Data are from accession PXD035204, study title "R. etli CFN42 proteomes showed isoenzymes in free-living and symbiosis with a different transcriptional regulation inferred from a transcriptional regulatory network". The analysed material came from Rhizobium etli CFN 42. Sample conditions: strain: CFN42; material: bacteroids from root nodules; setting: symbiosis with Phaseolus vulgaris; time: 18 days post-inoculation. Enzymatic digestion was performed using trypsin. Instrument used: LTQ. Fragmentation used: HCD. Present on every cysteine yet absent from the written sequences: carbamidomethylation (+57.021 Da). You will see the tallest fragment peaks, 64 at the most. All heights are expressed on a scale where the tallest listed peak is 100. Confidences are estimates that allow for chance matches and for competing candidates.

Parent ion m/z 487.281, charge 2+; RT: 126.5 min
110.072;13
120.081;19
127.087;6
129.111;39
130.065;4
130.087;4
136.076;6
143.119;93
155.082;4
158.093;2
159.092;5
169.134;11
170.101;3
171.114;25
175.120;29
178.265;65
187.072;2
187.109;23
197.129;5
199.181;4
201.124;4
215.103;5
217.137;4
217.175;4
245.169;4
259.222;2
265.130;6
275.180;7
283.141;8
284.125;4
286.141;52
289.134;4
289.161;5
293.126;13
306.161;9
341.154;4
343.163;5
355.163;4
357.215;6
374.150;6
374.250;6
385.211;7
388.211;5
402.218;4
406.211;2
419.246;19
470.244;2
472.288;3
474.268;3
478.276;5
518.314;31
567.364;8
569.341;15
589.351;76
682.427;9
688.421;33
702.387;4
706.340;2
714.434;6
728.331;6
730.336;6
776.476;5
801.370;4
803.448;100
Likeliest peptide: GIDVAVLMR - high
Mods: none
Formula: C42H76N12O12S
Calculated monoisotopic mass: 972.5426 Da
Share of listed intensity explained: 59%
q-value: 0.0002
Protein match: Endonuclease/exonuclease/phosphatase family protein (RHE_CH02722, Q2K6P4)
Location: 114-122
Neutral mass: 972.547 Da
Residues the ladder does not order: G1-I2
Interpreted peaks: a2 = 143.119; y1-17 = 158.093; b2 = 171.114; y1 = 175.120; internal DV-28 = 187.109; internal DV = 215.103; b3 = 286.141; y2-17 = 289.134; y2 = 306.161; a4 = 357.215; b4 = 385.211; y3 = 419.246; p-18^2 = 478.276; y4 = 518.314; y5 = 589.351; y6 = 688.421; y7 = 803.448